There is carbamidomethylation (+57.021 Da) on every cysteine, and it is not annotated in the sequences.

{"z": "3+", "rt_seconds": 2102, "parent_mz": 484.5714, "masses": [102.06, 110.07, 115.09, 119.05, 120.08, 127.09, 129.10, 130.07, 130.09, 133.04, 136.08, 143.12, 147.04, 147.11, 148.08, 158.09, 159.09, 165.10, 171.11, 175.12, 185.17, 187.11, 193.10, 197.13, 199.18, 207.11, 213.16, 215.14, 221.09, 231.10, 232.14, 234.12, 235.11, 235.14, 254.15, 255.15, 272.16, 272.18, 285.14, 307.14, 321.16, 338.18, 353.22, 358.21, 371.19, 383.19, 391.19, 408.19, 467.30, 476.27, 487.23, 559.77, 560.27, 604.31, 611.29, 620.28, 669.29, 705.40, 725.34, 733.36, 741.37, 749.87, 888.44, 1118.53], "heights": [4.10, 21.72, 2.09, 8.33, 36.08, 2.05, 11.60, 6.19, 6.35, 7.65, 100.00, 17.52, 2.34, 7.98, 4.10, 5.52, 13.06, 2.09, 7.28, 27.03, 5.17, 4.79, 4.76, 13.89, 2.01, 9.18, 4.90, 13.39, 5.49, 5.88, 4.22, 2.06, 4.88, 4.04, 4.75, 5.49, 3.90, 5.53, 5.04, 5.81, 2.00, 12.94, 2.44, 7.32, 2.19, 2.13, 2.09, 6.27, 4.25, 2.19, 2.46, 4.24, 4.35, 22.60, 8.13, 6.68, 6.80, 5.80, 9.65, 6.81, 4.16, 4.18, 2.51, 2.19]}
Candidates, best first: {"YGITEFHPVTCK": "99%"}
Monoisotopic mass: 1450.6915 Da; Precursor mass error: +0.6 ppm; Matched intensity: 61%; Cleavages seen: 8 of 11; Precursor neutral mass: 1450.692 Da; Stretches of unproven order: Y1-G2, T4-E5, P8-V9
What each peak is: imm Y (136.08) | imm F (120.08) | y5 (604.31) | imm H (110.07) | internal GI-28 (143.12) | internal PV (197.13) | internal IT (215.14) | y1-18 (129.10) | y1 (147.11) | imm C(cam) (133.04) | internal GI (171.11) | y1-17 (130.09) | y3 (408.19) | internal TE (231.10) | y2 (307.14) | b2 (221.09) | internal FH (285.14) | a2 (193.10) | internal GIT-18 (254.15) | y9^2+ isotope (560.27) | y9^2+ (559.77) | y6 (741.37) | imm E (102.06) | internal GIT (272.16) | y7 (888.44) | y6^2+ (371.19) | y9 (1118.53)

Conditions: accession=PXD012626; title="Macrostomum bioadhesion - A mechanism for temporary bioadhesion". Sample species: Macrostomum lignano. Conditions of this sample: strain: DV1; material: tail tissue; extract: deglycosylated. Digestion protease: trypsin. The peptide ions were fragmented by HCD; the mass spectrometer was Q Exactive.